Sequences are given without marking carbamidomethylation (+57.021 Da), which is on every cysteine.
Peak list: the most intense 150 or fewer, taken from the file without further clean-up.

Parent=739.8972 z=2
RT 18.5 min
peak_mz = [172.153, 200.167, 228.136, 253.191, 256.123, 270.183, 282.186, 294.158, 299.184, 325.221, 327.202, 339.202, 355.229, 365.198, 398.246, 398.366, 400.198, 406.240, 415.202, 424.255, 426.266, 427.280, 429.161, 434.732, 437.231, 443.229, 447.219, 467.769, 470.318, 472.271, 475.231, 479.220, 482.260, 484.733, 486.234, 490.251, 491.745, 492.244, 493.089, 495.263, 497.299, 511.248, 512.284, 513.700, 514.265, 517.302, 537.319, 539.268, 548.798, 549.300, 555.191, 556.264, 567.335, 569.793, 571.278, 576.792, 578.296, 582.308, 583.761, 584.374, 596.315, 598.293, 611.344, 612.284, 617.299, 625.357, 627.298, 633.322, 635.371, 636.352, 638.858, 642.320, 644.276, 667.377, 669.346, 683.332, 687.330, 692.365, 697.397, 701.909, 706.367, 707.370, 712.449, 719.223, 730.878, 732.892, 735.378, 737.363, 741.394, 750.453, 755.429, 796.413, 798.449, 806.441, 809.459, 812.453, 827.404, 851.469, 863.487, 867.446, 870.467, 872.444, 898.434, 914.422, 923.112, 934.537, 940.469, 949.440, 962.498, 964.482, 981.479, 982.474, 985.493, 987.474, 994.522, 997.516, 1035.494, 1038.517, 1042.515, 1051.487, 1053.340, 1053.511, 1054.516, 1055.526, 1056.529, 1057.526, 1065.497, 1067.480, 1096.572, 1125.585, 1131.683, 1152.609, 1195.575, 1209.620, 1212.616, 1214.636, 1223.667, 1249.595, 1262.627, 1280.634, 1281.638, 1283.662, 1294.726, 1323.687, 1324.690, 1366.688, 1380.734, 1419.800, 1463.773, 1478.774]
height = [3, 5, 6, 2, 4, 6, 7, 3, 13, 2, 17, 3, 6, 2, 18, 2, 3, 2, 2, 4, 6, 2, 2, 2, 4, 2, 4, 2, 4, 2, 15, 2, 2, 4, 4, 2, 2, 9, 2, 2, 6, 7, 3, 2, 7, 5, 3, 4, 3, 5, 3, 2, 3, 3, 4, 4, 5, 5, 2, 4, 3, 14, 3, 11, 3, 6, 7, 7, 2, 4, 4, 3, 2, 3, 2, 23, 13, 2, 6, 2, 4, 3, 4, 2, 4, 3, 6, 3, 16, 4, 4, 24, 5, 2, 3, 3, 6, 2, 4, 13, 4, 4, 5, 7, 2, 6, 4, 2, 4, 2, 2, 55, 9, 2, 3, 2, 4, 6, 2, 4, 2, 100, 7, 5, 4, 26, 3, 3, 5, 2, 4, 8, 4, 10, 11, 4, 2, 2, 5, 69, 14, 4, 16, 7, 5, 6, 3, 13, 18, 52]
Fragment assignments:
475.231	y3 +RYH
612.284	y4 +H
683.332	y5 +A
796.413	y6 +L
867.446	y7 +A
982.474	y8 +N(deam)
491.745	y8++
1053.511	y9 +A
576.792	y10++ +V
1209.620	y11 +G
1280.634	y12 +A
270.183	b3 +VVA
327.202	b4 +G
426.266	b5 +V
497.299	b6 +A
1323.687	b13
730.878	parent-H2O++
1478.774	parent
365.198	internal AHR
1054.516	y9 13C
1055.526	y9 13C2
1056.529	y9 13C3
1281.638	y12 13C
1324.690	b13 13C
Candidate sequences:
1. VVAGVAN(deam)ALAHRYH (prob. 99%)
Modified residues: deamidation on N7; Chemical formula: C66H103N21O18; Error: +0.6 ppm; Share of listed intensity explained: 44%; Bonds covered: 11 of 13; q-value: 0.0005; Measured neutral mass: 1477.780 Da

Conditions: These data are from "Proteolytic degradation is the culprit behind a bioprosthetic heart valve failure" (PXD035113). The sample analysed here came from Homo sapiens. The protein sample was treated with trypsin for digestion. The measurements were made on maXis.